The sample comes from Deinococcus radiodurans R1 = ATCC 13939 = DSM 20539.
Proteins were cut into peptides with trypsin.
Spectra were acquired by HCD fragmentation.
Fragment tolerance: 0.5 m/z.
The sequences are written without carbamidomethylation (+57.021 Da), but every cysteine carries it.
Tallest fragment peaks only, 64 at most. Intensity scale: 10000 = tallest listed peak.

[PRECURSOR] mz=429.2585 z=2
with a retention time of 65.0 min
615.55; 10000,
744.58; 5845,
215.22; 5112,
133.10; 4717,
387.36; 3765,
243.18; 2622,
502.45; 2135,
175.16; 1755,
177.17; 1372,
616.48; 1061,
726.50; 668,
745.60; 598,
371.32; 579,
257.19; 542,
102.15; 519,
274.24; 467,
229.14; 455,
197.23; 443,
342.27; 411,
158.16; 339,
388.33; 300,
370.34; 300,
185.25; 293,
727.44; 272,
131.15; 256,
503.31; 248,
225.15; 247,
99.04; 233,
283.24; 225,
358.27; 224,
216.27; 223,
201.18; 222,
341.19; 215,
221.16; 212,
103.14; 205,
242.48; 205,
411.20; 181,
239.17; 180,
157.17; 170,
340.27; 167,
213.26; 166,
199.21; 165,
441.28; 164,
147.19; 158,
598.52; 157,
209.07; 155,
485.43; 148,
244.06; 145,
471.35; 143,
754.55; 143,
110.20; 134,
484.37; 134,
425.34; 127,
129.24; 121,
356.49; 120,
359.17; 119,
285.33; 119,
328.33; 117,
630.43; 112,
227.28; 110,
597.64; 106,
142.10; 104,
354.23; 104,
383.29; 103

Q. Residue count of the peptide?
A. Number of residues: 7.

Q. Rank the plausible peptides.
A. IELDLVR
How sure: 99%

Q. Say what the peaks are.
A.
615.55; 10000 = y5,
744.58; 5845 = y6,
215.22; 5112 = a2,
133.10; 4717 = ?,
387.36; 3765 = y3,
243.18; 2622 = b2,
502.45; 2135 = y4,
175.16; 1755 = y1,
177.17; 1372 = ?,
616.48; 1061 = y5 iso1,
726.50; 668 = y6-18,
745.60; 598 = y6 iso1,
371.32; 579 = ?,
257.19; 542 = y2-17,
102.15; 519 = ?,
274.24; 467 = y2,
229.14; 455 = ?,
197.23; 443 = ?,
342.27; 411 = ?,
158.16; 339 = y1-17,
388.33; 300 = y3 iso1,
370.34; 300 = y3-17,
185.25; 293 = ?,
727.44; 272 = ?,
131.15; 256 = ?,
503.31; 248 = y4 iso1,
225.15; 247 = b2-18,
99.04; 233 = ?,
283.24; 225 = ?,
358.27; 224 = ?,
216.27; 223 = ?,
201.18; 222 = ?,
341.19; 215 = ?,
221.16; 212 = ?,
103.14; 205 = ?,
242.48; 205 = ?,
411.20; 181 = ?,
239.17; 180 = ?,
157.17; 170 = ?,
340.27; 167 = ?,
213.26; 166 = ?,
199.21; 165 = ?,
441.28; 164 = ?,
147.19; 158 = ?,
598.52; 157 = ?,
209.07; 155 = ?,
485.43; 148 = ?,
244.06; 145 = ?,
471.35; 143 = ?,
754.55; 143 = ?,
110.20; 134 = ?,
484.37; 134 = ?,
425.34; 127 = ?,
129.24; 121 = ?,
356.49; 120 = ?,
359.17; 119 = ?,
285.33; 119 = ?,
328.33; 117 = ?,
630.43; 112 = ?,
227.28; 110 = ?,
597.64; 106 = ?,
142.10; 104 = ?,
354.23; 104 = ?,
383.29; 103 = ?